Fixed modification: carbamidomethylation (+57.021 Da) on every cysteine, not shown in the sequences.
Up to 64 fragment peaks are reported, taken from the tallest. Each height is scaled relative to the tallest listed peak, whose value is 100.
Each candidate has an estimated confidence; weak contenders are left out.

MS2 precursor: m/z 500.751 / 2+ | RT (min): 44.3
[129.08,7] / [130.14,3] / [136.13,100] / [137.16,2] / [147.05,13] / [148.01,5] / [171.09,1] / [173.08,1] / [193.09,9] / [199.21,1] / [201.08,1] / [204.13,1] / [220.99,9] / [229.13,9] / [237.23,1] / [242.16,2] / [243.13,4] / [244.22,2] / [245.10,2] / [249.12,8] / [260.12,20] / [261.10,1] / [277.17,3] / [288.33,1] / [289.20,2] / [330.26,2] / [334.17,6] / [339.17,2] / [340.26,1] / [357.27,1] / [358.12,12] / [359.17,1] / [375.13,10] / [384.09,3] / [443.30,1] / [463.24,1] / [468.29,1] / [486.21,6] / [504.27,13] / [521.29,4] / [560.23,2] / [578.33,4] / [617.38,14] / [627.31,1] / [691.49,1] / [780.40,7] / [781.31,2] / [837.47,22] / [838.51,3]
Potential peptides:
* YGYIEDLK, 99%
Formula: C47H69N9O15; Calculated monoisotopic mass: 999.4913 Da; Intensity explained: 47%; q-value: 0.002; Protein match: Leukocyte elastase inhibitor (SERPINB1, P30740); Protein positions: 206-213; Species: Homo sapiens; Precursor neutral mass: 999.487 Da
Explained peaks: 129.08 [y_1-H2O] | 147.05 [y_1] | 193.09 [a_2] | 220.99 [b_2] | 242.16 [y_2-H2O] | 243.13 [y_2-NH3] | 260.12 [y_2] | 358.12 [y_3-NH3] | 359.17 [y_3-NH3 isotope] | 375.13 [y_3] | 384.09 [b_3] | 486.21 [y_4-H2O] | 504.27 [y_4] | 617.38 [y_5] | 780.40 [y_6] | 781.31 [y_6 isotope] | 837.47 [y_7] | 838.51 [y_7 isotope]

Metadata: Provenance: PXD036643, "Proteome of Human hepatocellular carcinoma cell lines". The sample analysed here came from Homo sapiens. Conditions of this sample: run type: fraction series; strain: HCCLM3; material: cultured cells; health: hepatocellular carcinoma; medium: DMEM with 10% fetal bovine serum; extract: whole-cell lysate tryptic peptides, high-pH reversed-phase fractionated; fraction: 2. The protease used was trypsin. Acquired on Q Exactive HF with HCD. Fragments were measured at unit resolution, so match them within 0.5 m/z.